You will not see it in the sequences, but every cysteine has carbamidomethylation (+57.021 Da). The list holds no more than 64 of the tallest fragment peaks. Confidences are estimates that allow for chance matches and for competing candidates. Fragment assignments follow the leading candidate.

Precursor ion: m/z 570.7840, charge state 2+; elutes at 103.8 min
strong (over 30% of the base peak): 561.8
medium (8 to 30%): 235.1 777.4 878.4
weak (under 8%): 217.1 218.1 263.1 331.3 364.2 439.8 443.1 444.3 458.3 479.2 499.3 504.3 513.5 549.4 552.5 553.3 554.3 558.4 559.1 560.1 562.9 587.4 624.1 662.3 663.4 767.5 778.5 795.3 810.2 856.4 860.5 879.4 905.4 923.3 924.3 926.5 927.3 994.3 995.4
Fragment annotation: 218.1 y2 | 235.1 a2 | 263.1 b2 | 331.3 y3 | 364.2 b3 | 444.3 y4 | 561.8 precursor-H2O 2+ | 662.3 y6 | 663.4 y6 isotope | 777.4 y7 | 778.5 y7 isotope | 810.2 b7 | 878.4 y8 | 879.4 y8 isotope | 923.3 b8 | 924.3 b8 isotope
Peptide call: DFTDSMLIAK 99%
PTMs: none
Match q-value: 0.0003
Residues whose order the peaks leave open: D1-F2, S5-M6, A9-K10

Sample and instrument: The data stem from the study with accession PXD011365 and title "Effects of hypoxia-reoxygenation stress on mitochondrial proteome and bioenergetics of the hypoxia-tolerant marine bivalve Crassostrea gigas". The biological source of the sample is Magallana gigas. Sample conditions: material: gill mitochondria; extract: phosphoprotein-enriched mitochondrial proteins. Proteins were digested with trypsin. Fragment ions were generated by CID. Expect fragment mass errors of up to 0.5 m/z.